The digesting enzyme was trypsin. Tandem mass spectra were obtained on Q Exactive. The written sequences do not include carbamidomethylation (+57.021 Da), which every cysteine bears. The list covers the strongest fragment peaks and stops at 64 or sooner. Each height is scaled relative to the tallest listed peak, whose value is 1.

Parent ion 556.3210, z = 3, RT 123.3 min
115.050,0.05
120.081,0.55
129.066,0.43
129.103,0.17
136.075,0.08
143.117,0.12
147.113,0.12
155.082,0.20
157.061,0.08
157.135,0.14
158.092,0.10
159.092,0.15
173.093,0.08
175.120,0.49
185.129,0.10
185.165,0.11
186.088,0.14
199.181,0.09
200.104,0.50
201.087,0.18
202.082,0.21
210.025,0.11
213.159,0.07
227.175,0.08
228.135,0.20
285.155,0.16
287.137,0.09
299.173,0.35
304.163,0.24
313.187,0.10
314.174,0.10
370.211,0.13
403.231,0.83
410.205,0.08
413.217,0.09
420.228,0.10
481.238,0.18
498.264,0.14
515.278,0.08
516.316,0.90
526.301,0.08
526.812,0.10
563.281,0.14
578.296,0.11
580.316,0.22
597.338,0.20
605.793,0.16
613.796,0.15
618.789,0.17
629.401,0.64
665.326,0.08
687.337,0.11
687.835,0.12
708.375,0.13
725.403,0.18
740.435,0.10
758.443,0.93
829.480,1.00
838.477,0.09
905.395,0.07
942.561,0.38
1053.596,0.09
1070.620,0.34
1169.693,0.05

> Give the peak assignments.
175.120	y1+
304.163	y2+
403.231	y3+
516.316	y4+
629.401	y5+
758.443	y6+
829.480	y7+
942.561	y8+
1070.620	y9+
1169.693	y10+
129.066	b2+
200.104	b3+
313.187	b4+
498.264	b6+
597.338	b7+
725.403	b8+
838.477	b9+
158.092	y1-NH3+
287.137	y2-NH3+
740.435	y6-H2O+
1053.596	y9-NH3+
526.812	y9-H2O++
410.205	b5-NH3+
481.238	b6-NH3+
580.316	b7-NH3+
708.375	b8-NH3+
157.135	int. AL-CO
173.093	int. AE-CO
185.129	int. AL
185.165	int. LV-CO
186.088	int. NA
199.181	int. LL-CO
201.087	int. AE
213.159	int. LV
227.175	int. LL
228.135	int. LN
285.155	int. NAV
299.173	int. ALN
314.174	int. IAE
370.211	int. AALN
413.217	int. NAVQ

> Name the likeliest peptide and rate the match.
GAALNAVQIAELLVER
How sure: high, 99%

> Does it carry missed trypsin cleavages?
Missed cleavages: none.

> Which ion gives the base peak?
mz=829.480; ion=y7+; description=the last 7 residues (AELLVER), charge 1+

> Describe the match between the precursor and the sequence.
The m/z calculates to 556.3211, so the error is -0.1 ppm.

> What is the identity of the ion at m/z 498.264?
You are looking at b6+ at m/z 498.264, which corresponds to the first 6 residues (GAALNA), charge 1+.